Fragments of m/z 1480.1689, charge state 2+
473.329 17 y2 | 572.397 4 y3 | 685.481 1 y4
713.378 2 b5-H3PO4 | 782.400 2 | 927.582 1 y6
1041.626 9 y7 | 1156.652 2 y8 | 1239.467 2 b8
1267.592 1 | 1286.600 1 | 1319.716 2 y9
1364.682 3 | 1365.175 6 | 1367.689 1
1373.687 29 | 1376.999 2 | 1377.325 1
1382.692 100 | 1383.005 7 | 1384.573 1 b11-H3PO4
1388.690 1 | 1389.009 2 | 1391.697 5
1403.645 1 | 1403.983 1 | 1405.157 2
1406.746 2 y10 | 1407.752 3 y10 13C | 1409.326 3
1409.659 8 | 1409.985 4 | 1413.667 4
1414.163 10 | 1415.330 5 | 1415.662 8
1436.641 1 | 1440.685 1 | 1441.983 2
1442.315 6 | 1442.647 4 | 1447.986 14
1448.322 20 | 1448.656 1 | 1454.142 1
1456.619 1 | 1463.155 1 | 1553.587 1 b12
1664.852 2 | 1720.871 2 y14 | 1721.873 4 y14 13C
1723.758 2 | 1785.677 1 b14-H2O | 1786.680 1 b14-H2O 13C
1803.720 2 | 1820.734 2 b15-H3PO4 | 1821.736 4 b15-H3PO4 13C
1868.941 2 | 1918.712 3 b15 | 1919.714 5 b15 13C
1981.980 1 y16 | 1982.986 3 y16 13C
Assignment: [TMT6plex]-NVSNS[Phospho]S[Phospho]NFGGEASYDNNQIVPK[TMT6plex]
Posterior probability: 0.50
Other possibilities: [TMT6plex]-NVS[Phospho]NSS[Phospho]NFGGEASYDNNQIVPK[TMT6plex] 0.45
The peaks do not settle the modification site.
Protein match: DnaJ protein, putative (PF3D7_0523400, Q8I3N0)
Residues: 6-27
Organism: Plasmodium falciparum
Precursor neutral mass: 2958.323 Da

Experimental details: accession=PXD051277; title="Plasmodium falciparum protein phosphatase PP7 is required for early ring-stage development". The sample was obtained from Plasmodium falciparum 3D7. Sample conditions: strain: 3D7 DiCre PP7-HA:loxP; material: schizonts (saponin-lysed parasite pellet); medium: RPMI 1640 with Albumax II in human erythrocytes; extract: SMOAC phosphopeptide enrichment, basic reversed-phase fractionation; tmt channels: vehicle (DMSO) vs rapamycin-induced PP7 disruption, 5 each; fraction: fraction 4. Enzymatic digestion was performed using trypsin. MS2 spectra: CID, acquired on Orbitrap Eclipse.